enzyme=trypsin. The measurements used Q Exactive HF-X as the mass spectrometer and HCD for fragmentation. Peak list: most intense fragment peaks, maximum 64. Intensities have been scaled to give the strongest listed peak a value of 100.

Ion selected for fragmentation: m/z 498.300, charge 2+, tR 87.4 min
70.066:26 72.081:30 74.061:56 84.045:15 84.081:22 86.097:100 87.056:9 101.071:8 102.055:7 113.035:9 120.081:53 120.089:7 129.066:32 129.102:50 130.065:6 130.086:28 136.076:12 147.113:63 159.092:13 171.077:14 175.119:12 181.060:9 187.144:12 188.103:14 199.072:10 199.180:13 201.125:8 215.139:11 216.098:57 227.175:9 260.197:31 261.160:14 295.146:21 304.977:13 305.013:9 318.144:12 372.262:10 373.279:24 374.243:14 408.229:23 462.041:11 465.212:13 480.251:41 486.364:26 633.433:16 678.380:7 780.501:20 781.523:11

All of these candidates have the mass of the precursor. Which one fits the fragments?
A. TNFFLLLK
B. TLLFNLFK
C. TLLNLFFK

Option A.

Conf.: confident, 99%
Peaks accounted for:
86.097 → L/I immonium
147.113 → y1
216.098 → b2
74.061 → a1
120.081 → F immonium
129.102 → y1-H2O
260.197 → y2
130.086 → y1-NH3
486.364 → y4
373.279 → y3
408.229 → int(FFL)
84.081 → K-NH3 immonium
295.146 → int(FF)
780.501 → y6
633.433 → y5
374.243 → int(FLL)
188.103 → a2
261.160 → int(FL)
199.180 → int(LL-CO)
199.072 → b2-NH3
87.056 → N immonium
227.175 → int(LL)